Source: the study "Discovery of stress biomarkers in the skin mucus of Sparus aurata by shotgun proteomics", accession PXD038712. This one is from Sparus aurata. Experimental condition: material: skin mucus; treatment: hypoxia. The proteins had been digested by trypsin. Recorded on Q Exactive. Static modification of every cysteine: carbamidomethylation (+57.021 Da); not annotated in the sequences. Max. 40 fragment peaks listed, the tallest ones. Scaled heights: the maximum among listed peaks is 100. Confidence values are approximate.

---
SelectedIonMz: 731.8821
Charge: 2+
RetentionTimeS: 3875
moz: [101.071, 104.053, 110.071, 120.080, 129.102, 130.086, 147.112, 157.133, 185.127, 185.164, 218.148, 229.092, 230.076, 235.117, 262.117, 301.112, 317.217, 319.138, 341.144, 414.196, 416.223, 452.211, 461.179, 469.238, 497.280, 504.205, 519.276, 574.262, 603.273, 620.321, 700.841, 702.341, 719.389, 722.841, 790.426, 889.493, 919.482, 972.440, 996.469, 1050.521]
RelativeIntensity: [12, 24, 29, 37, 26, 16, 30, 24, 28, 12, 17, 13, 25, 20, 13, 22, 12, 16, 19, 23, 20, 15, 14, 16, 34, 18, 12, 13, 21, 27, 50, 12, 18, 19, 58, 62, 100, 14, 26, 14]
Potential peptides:
  MTNNLVAVTGSEVK	secure, 99%
Formula: C61H107N17O22S
Matched intensity: 32%
Bond coverage: 7 of 13
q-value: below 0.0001
From protein: Vitellogenin domain-containing protein (apobb.1, A0A671W882)
Taxon: Sparus aurata
Neutral mass: 1461.750 Da
Order not shown by the fragments: M1-N4, G10-V13
Fragment annotation: 889.493 y9, 790.426 y8, 147.112 y1, 620.321 y6, 129.102 y1-H2O, 104.053 Imm-M, 719.389 y7, 319.138 a3, 130.086 y1-NH3, 461.179 b4, 574.262 b5, 519.276 y5